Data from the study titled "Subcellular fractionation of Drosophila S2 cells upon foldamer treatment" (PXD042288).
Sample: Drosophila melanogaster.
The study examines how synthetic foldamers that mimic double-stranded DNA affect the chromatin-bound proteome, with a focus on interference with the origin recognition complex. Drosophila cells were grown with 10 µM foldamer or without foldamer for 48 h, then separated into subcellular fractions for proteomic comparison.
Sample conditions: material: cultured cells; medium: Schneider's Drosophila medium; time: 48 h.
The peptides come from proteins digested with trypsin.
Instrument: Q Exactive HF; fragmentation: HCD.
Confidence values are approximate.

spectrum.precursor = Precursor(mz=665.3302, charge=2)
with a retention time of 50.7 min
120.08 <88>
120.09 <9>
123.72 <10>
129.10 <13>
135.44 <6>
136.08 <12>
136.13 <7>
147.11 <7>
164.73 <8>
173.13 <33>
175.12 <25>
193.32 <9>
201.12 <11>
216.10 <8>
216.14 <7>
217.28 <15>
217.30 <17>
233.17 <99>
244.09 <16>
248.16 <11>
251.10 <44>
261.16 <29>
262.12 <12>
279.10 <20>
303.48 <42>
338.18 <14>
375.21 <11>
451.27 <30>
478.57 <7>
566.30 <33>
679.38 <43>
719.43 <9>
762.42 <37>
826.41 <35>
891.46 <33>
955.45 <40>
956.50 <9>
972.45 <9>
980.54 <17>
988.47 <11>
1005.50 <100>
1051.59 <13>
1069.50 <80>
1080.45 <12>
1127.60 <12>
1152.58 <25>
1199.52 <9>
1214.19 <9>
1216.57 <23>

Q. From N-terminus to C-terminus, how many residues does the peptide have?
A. Its length is 10 residues.

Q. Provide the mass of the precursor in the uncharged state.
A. The calculation (m/z − 1.00728) × 2 returns 1328.646 Da.

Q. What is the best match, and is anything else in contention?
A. IFNEM(+15.99)LDLYR [99%]

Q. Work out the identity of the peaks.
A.
* 1005.50 = y8-CH4SO
* 233.17 = a2
* 120.08 = Imm-F
* 1069.50 = y8
* 679.38 = y5
* 955.45 = y7
* 762.42 = y6-CH4SO
* 826.41 = y6
* 566.30 = y4
* 891.46 = y7-CH4SO
* 451.27 = y3
* 261.16 = b2
* 1152.58 = y9-CH4SO
* 175.12 = y1
* 1216.57 = y9
* 244.09 = NE internal
* 338.18 = y2
* 136.08 = Imm-Y
* 262.12 = FN internal
* 375.21 = b3
* 216.10 = NE-CO internal

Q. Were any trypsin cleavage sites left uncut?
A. No.

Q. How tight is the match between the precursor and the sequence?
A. Using the theoretical m/z of 665.3290, one obtains an error of +1.8 ppm.

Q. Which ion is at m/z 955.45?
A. mz=955.45; ion=y7; description=the last 7 residues (EMLDLYR), charge 1+

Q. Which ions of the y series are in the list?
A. y1, y2, y3, y4, y5, y6, y7, y8 and y9.